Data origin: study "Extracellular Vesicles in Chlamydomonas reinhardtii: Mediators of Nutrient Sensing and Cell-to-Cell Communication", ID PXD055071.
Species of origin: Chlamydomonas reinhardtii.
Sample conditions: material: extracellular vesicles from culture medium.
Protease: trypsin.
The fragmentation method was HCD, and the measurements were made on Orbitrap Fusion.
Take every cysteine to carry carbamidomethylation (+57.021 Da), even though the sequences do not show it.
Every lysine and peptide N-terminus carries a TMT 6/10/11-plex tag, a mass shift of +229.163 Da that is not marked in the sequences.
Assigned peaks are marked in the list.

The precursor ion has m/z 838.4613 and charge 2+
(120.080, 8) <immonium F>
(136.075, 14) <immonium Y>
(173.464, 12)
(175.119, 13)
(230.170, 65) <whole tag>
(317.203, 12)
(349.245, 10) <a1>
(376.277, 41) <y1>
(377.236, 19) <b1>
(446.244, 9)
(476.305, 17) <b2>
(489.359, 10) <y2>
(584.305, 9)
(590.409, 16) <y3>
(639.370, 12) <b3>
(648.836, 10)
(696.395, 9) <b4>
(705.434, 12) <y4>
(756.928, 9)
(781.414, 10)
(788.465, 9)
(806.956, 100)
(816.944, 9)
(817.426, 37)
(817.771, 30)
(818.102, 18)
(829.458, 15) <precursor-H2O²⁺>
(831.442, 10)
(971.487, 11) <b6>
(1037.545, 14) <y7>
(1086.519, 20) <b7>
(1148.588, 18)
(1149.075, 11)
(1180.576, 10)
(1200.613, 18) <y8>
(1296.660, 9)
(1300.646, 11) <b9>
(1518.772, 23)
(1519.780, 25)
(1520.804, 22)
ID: FVYGGW[Dioxidation]DTIK - highly likely, 90%
Modified residues: dioxidation on W6; Formula: C74[13C]8H120N14[15N]2O21; Share of listed intensity explained: 44%; Bonds covered: 8 of 9; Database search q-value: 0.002; Organism: Chlamydomonas reinhardtii; Neutral mass: 1674.908 Da; Order not shown by the fragments: G5-W6